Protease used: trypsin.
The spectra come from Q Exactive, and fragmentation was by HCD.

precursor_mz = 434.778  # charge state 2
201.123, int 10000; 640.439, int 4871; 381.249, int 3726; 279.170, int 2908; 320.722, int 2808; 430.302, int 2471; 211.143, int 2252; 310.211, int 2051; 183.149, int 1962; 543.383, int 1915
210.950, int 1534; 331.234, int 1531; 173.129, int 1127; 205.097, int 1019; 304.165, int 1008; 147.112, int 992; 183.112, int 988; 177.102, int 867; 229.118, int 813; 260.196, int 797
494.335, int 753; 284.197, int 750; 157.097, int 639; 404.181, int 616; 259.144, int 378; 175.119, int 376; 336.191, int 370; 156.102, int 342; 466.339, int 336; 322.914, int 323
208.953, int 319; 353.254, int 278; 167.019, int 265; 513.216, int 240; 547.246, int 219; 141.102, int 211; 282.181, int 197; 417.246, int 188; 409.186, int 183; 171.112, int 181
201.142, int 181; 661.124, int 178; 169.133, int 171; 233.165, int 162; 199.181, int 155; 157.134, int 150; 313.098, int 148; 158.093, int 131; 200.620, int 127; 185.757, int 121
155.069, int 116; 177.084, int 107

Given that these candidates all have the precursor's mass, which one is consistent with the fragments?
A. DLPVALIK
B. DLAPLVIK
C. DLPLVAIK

Answer: C

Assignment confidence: near certain
Annotated peaks:
| m/z | ion |
|---|---|
| 147.112 | y1 |
| 171.112 | int. VA |
| 183.149 | int. LP-CO |
| 201.123 | a2 |
| 211.143 | int. LP |
| 229.118 | b2 |
| 260.196 | y2 |
| 284.197 | int. LVA |
| 310.211 | int. PLV |
| 320.722 | y6 2+ |
| 331.234 | y3 |
| 381.249 | int. PLVA |
| 430.302 | y4 |
| 494.335 | int. PLVAI |
| 543.383 | y5 |
| 640.439 | y6 |